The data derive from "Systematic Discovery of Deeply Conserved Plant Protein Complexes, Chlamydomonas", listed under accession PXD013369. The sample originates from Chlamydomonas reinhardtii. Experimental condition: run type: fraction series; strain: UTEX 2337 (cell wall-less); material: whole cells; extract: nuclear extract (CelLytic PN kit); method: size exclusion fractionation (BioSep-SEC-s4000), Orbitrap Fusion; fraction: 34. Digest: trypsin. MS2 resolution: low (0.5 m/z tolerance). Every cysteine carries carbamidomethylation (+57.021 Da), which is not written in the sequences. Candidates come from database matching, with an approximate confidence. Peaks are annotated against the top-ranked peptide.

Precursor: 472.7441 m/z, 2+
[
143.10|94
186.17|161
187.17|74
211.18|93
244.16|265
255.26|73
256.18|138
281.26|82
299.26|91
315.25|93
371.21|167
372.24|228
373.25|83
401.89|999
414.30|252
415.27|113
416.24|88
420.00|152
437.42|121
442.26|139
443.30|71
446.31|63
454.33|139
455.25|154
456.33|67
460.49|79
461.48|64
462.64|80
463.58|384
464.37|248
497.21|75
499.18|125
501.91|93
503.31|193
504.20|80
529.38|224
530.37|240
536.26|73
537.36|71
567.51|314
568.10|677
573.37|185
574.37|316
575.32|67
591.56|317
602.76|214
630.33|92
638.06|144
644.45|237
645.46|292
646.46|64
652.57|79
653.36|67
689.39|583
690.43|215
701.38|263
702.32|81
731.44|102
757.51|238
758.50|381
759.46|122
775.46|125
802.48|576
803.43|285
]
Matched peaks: 244.16 y_2 | 315.25 y_3 | 372.24 y_4 | 503.31 y_5 | 574.37 y_6 | 689.39 y_7 | 802.48 y_8 | 401.89 y_8++ | 437.42 y_9++ | 143.10 b_2 | 256.18 b_3 | 371.21 b_4 | 442.26 b_5 | 573.37 b_6 | 630.33 b_7 | 701.38 b_8 | 414.30 a_5 | 463.58 prec-H2O++ | 373.25 y_4 isotope | 504.20 y_5 isotope | 575.32 y_6 isotope | 690.43 y_7 isotope | 702.32 b_8 isotope | 803.43 y_8 isotope
Likeliest peptide: AALDAMGAPK
Confidence in the match: almost certain
PTMs: none
Formula: C40H69N11O13S
Monoisotopic mass: 943.4797 Da
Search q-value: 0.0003
Source protein: adenylate kinase (CHLRE_01g029750v5, A0A2K3E6L7)
Order taken from the database: P9-K10